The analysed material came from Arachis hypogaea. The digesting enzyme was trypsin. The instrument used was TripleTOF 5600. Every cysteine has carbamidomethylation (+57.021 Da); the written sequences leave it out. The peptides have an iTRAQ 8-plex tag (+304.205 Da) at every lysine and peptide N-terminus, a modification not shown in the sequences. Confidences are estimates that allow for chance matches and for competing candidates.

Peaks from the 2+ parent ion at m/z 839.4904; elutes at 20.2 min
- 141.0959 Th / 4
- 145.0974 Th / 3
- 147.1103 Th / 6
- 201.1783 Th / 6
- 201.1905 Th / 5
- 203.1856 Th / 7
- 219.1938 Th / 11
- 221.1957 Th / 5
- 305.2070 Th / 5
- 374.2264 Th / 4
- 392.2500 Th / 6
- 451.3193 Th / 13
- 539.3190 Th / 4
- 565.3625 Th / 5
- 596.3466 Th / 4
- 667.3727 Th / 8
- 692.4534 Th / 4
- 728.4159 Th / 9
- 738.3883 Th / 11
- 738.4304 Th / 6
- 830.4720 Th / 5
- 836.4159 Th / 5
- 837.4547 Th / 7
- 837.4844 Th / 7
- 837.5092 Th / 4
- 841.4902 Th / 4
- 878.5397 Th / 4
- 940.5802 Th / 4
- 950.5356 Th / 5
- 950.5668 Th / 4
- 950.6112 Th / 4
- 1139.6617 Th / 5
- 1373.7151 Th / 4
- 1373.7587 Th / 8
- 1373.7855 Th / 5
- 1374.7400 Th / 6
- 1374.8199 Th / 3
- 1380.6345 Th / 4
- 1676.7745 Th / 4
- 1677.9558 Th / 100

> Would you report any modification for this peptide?
Modifications to report: none.

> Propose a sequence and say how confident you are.
SFGAAVIYNK
Confidence in the match: confident, 99%
Other contenders: nothing close

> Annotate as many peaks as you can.
392.2500: b1
451.3193: y1
539.3190: b2
565.3625: y2
667.3727: b4
728.4159: y3
830.4720: parent-H2O²⁺
837.4844: b6
940.5802: y5
950.5668: b7
1139.6617: y8

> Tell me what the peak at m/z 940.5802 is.
Identity of m/z 940.5802: y5 - the last 5 residues (VIYNK), charge 1+.

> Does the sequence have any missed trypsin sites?
No site was missed.

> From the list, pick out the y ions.
y1, y2, y3, y5 and y8.

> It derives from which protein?
Aquaporin (Ahy_A03g016878, A0A445E4L0), residues 238 to 247.